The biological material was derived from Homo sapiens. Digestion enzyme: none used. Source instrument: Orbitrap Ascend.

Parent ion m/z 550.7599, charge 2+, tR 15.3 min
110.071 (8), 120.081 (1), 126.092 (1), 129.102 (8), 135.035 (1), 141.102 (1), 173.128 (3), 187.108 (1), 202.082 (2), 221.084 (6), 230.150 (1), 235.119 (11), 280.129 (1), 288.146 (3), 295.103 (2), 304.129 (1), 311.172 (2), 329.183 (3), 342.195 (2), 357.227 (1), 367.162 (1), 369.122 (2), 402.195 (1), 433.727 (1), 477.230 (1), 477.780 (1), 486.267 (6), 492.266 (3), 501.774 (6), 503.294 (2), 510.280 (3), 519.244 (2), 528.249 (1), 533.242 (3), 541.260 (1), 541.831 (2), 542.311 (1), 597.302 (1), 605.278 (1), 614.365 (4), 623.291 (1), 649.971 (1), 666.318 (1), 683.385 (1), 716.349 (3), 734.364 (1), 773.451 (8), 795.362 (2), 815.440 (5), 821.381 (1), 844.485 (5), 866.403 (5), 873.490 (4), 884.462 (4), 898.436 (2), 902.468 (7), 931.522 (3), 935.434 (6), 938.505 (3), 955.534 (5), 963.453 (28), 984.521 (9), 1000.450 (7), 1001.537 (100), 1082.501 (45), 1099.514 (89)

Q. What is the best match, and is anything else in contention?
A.
  HPAENGKSNF [99%]

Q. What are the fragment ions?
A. 110.071 immonium H, 120.081 immonium F, 235.119 b2, 280.129 y2, 288.146 b3-H2O, 367.162 y3, 402.195 b8-H2O++, 666.318 y6, 716.349 b7-H2O, 734.364 b7, 795.362 y7, 866.403 y8, 935.434 b9, 963.453 y9

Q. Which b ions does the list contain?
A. b2, b7 and b9.